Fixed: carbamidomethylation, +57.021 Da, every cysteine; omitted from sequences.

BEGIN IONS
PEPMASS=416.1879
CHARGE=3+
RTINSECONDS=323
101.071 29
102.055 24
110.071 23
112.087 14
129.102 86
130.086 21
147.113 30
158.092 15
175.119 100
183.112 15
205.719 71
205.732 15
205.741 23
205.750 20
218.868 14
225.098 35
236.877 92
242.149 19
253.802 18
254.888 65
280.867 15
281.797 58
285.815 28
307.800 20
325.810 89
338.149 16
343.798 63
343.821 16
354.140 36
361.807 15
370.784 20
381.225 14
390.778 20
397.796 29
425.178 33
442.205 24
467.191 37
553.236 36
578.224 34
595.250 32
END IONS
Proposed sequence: SHEAQVQEM(+31.99)R
Estimated confidence: 90%
Mods: dioxidation on M9
Chemical formula: C48H79N17O20S
Theoretical neutral mass: 1245.5408 Da
Intensity explained: 34%
Bond coverage: 8 of 9
Species: Mus musculus
Stretches of unproven order: S1-H2
Peak labels:
y1: 175.119
y3: 467.191
b3: 354.140
b5: 553.236
b2: 225.098
y4-NH3: 578.224
b4: 425.178
y4: 595.250
Imm-Q: 101.071
Imm-E: 102.055
Imm-H: 110.071
y2: 338.149
y1-NH3: 158.092
Imm-R-NH3: 112.087

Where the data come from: Source species: Mus musculus. Conditions of this sample: treatment: IgG control pull-down. Proteolysis was carried out with trypsin. Measured on Q Exactive (HCD).